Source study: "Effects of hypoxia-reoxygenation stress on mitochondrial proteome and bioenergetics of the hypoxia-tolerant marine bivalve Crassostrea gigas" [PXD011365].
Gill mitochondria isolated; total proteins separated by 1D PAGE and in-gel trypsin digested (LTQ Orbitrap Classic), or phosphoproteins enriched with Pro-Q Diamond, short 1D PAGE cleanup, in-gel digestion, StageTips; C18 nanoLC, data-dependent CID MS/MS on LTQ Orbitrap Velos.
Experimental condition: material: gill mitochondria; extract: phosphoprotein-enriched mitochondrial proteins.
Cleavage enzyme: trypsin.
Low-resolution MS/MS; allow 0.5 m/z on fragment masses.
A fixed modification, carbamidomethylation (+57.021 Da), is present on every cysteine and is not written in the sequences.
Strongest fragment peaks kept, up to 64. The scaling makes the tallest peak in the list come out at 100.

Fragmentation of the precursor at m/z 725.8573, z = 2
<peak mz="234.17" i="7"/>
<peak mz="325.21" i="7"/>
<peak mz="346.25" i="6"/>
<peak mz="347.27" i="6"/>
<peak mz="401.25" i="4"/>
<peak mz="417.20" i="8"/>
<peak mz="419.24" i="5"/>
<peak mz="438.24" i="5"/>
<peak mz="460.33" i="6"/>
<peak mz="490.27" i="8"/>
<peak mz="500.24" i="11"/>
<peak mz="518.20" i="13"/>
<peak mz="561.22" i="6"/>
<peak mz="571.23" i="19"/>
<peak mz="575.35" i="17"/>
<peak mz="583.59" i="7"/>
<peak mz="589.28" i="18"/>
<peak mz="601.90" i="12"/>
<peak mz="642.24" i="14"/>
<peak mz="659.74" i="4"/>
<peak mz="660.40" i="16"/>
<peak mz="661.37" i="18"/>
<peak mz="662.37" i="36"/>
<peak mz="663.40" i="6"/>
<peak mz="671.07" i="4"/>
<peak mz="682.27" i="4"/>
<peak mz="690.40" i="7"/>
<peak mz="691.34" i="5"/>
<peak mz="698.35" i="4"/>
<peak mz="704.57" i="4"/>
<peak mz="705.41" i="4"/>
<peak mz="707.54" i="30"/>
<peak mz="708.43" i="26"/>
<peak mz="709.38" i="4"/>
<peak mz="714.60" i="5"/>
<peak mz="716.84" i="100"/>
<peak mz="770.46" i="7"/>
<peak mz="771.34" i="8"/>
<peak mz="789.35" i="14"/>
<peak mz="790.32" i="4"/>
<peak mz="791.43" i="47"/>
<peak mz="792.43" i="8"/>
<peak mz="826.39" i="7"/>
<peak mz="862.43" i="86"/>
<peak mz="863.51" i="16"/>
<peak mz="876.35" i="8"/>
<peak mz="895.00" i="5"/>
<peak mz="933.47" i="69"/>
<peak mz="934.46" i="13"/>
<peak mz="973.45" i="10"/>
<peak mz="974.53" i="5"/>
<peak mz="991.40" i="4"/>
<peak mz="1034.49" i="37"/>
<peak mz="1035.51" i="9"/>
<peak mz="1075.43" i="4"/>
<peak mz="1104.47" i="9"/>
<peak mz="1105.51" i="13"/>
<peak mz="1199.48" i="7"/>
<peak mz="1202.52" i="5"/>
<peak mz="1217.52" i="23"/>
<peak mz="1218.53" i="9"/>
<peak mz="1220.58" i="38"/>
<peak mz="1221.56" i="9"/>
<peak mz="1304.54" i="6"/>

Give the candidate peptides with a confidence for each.
MVDATAAESDLISK (0.99)

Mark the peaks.
m/z 716.84: parent-H2O++
m/z 862.43: y8
m/z 933.47: y9
m/z 791.43: y7
m/z 1220.58: y12
m/z 1034.49: y10
m/z 662.37: y6
m/z 1217.52: b12
m/z 571.23: b6-H2O
m/z 589.28: b6
m/z 575.35: y5
m/z 660.40: y13++ or b7
m/z 863.51: y8 13C
m/z 642.24: b7-H2O
m/z 789.35: b8
m/z 518.20: b5
m/z 934.46: y9 13C
m/z 1105.51: y11
m/z 601.90: y12-H2O++
m/z 500.24: b5-H2O
m/z 973.45: b10-H2O
m/z 1221.56: y12 13C
m/z 1104.47: b11
m/z 1035.51: y10 13C
m/z 1218.53: b12 13C
m/z 792.43: y7 13C
m/z 876.35: b9
m/z 771.34: b8-H2O
m/z 417.20: b4
m/z 490.27: a5
m/z 1199.48: b12-H2O
m/z 234.17: y2
m/z 460.33: y4
m/z 346.25: b3
m/z 1304.54: b13
m/z 561.22: a6
m/z 663.40: y6 13C
m/z 974.53: b10-H2O 13C
m/z 1202.52: y12-H2O
m/z 991.40: b10
m/z 790.32: b8 13C

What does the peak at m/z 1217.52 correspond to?
The peak at m/z 1217.52 is assigned to b12, which represents the first 12 residues (MVDATAAESDLI), charge 1+.

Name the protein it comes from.
Uncharacterized protein (A0A8W8KGK4), residues 173 to 186; number of other genes with the same peptide: 2.

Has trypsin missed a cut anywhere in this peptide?
The peptide contains none.

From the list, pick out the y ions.
y2, y4, y5, y6, y7, y8, y9, y10, y11 and y12.